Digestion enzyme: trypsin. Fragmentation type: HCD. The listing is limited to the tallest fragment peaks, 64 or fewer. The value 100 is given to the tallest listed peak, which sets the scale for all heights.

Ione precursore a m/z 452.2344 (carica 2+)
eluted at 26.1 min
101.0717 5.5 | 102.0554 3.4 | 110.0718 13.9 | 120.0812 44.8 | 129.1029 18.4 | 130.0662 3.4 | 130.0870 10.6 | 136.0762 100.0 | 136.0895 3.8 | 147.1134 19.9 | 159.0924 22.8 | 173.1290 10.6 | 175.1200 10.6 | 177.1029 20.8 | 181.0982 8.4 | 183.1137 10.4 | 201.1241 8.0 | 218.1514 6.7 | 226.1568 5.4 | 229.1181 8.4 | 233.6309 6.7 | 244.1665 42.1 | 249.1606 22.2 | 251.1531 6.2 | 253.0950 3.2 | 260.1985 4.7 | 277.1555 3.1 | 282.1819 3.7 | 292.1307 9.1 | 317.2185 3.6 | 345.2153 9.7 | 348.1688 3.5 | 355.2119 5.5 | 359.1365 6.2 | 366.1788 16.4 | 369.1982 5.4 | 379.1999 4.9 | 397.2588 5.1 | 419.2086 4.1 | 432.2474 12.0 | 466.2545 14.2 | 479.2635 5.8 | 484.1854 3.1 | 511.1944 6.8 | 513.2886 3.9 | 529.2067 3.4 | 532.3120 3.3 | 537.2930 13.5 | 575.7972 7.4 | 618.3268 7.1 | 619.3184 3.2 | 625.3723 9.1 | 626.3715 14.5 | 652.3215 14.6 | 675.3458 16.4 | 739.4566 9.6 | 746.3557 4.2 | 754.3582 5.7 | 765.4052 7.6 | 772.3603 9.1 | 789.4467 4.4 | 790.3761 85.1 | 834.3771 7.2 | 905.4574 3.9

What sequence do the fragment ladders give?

The neutral mass of the precursor (m/z 452.2344, 2+) is 902.454 Da.

y series | from C-terminus | start H2O + H+ (19.018):
y1 147.1134: +128.0956 = K
y2 244.1665: +97.0531 = P
y3 345.2153: +101.0488 = T
y4 432.2474: +87.0321 = S
y5 618.3268: +186.0794 = W
y6 675.3458: +57.0190 = G
y7 790.3761: +115.0303 = maybe D
The whole peptide (MH+) lies 113.09 above the last y ion, matching L/I

The steps fix L[115.0303 Da]GWSTPK, where a mass stands for residues that they leave open. I and L are not distinguished.

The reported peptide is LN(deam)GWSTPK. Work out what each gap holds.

115.0303 = N(deam) (calculated 115.027)
Total: 902.450 Da calculated, 902.454 Da from the precursor.

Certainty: near certain, 99%
Ions assigned:
129.1029: y1-H2O
130.0870: y1-NH3
147.1134: y1
159.0924: imm(W)
201.1241: a2
226.1568: y2-H2O
229.1181: b2
244.1665: y2
345.2153: y3
359.1365: internal N(deam)GW
432.2474: y4
618.3268: y5
675.3458: y6
772.3603: y7-H2O
790.3761: y7